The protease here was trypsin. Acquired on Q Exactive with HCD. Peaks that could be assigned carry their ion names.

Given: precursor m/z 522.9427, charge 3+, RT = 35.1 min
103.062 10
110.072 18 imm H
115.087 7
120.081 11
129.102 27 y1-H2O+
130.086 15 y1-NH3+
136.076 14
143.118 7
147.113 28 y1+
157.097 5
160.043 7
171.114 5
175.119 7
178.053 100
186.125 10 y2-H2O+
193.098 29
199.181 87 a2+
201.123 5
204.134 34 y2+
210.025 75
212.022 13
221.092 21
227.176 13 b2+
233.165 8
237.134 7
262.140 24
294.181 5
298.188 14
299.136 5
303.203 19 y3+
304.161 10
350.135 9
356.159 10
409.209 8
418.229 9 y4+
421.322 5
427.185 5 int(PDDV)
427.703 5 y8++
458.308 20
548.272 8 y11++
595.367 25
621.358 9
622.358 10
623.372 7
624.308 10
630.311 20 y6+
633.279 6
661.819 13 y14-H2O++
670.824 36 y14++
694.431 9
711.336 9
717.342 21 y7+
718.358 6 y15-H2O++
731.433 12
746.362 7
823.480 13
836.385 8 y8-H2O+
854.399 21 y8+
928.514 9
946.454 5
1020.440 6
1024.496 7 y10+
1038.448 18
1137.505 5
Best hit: LISGTAGLHSPDDVGK
Reliability: 99%
Share of listed intensity explained: 41%; Bonds covered: 10 of 15; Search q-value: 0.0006; Neutral mass: 1565.806 Da; Residues the ladder does not order: S3-T5, G7-L8, P11-D12